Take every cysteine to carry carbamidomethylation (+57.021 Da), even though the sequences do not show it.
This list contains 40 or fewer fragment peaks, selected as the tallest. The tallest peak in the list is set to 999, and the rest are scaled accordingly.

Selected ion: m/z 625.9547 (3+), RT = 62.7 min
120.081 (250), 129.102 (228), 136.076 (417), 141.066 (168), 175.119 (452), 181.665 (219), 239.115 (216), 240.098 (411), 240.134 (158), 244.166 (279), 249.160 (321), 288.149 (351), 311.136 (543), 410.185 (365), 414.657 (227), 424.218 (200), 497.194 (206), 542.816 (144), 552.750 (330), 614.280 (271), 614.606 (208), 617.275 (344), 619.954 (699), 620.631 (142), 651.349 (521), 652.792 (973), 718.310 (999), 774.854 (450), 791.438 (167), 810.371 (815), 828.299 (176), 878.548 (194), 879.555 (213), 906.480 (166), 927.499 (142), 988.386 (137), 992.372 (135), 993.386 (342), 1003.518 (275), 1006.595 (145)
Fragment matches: y(1) +R (175.119) | y(4)²⁺ +ERD (288.149) | y(6)²⁺ +ED (410.185) | y(9)²⁺ +VAD (552.750) | y(10)²⁺ +E (617.275) | y(11)²⁺ +A (652.792) | y(12)²⁺ +M (718.310) | y(13)²⁺ +L (774.854) | y(14)²⁺ +A (810.371) | b(2)-H2O (239.115) | b(2)-NH3 (240.098) | b(3)-NH3 (311.136) | b(4)-NH3 (424.218) | prec-H2O³⁺ (619.954)
Shortlist: {"QQALMAEVADEDERDR": "99%"}
Modified residues: none
Formula: C74H122N24O31S
Mass error: -0.3 ppm
Matched intensity: 55%
Bond coverage: 9 of 15
Precursor neutral mass: 1874.842 Da

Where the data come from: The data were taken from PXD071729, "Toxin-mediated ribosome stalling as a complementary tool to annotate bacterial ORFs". The sample comes from Mycobacterium tuberculosis H37Rv. The digestion used trypsin. Spectra from Orbitrap Eclipse.